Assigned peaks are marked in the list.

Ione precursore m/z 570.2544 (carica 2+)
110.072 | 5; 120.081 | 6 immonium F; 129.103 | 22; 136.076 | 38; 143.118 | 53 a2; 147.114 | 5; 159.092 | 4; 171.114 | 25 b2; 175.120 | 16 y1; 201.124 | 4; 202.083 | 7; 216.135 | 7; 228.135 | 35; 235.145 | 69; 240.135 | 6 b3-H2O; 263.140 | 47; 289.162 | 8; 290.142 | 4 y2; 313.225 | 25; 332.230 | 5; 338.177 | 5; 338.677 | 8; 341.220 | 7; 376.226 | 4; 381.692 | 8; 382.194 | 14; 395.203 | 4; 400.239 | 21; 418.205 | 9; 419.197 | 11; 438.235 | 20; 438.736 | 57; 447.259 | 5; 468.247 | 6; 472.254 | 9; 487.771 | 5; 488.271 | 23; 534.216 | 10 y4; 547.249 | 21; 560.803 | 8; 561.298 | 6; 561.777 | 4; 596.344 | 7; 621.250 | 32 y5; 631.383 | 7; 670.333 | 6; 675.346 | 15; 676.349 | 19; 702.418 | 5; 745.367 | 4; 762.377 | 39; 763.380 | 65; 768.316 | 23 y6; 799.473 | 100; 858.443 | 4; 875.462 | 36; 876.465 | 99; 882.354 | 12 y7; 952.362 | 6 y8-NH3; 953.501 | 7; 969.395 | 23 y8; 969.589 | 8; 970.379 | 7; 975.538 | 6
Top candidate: GLSNFSDEDR
Assignment confidence: near certain, 99%
Mods: none; Molecular formula: C46H70N14O20; Theoretical neutral mass: 1138.4891 Da; Bond coverage: 7 of 9; Measured neutral mass: 1138.494 Da
Likely interfering peptide: AVGIPAAIDKGK (2+, m/z 570.35): y1 147.114, b3 228.135, y3 332.230, b4 341.220, y4 447.259, y6 631.383, y7 702.418, y8 799.473

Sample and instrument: Species listed for the study: Nitratidesulfovibrio vulgaris str. Hildenborough and Methanococcus maripaludis S2. Experimental condition: material: whole cells; medium: CCMA medium, anaerobic, 37 °C; time: stationary phase. Digestion of the proteins employed trypsin. Mass spectrometer: Orbitrap Exploris 480. Fragmentation method: HCD.